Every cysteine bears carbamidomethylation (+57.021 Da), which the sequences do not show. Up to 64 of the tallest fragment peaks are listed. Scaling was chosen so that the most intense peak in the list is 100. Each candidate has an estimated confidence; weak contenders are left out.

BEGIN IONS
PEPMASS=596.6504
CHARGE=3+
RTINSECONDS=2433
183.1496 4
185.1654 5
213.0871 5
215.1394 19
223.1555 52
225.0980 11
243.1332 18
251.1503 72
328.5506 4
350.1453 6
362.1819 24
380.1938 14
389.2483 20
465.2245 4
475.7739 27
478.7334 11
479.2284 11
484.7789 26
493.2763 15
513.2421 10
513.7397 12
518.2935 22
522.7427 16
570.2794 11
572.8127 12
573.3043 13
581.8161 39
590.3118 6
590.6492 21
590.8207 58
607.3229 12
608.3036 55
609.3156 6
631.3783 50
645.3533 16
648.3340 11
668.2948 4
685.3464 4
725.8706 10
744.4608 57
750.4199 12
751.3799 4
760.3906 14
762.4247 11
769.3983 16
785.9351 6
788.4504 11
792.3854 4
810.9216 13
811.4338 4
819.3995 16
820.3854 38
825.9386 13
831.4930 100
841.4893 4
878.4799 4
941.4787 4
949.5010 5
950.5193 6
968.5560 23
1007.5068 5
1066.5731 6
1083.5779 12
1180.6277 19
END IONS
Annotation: 389.2483 y3, 518.2935 y4, 631.3783 y5, 744.4608 y6, 831.4930 y7, 968.5560 y8, 484.7789 y8^2+, 1083.5779 y9, 1180.6277 y10, 590.8207 y10^2+, 648.3340 y11^2+, 769.3983 y13^2+, 825.9386 y14^2+, 251.1503 b2, 380.1938 b3, 493.2763 b4, 608.3036 b5, 820.3854 b7, 479.2284 b8^2+, 522.7427 b9^2+, 475.7739 y8-H2O^2+, 581.8161 y10-H2O^2+, 760.3906 y13-H2O^2+, 362.1819 b3-H2O, 513.7397 b9-H2O^2+, 570.2794 b10-H2O^2+, 223.1555 a2, 792.3854 a7, 590.6492 parent-H2O^3+, 213.0871 internal N(+0.98)P, 215.1394 internal TL, 225.0980 internal HS, 243.1332 internal LE, 350.1453 internal PDH
Ranked matches:
1. HLEIN(+0.98)PDHSIIETLR	confident, 99%
PTMs: deamidation on N5
Molecular formula: C78H126N22O26
Precursor error: +4.5 ppm
Intensity explained: 80%
Protein match: Heat shock protein HSP 90-alpha (HSP90AA1, P07900)
Precursor neutral mass: 1786.929 Da
Residues whose order the peaks leave open: T13-R15

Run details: Source organism: Homo sapiens. Conditions of this sample: run type: fraction series; material: cell lysate tryptic digest; method: 2D SCX-RP UHPLC-MS/MS, short gradients; fraction: SCX 100 mM salt step. Digestion protease: trypsin. Fragmented using HCD.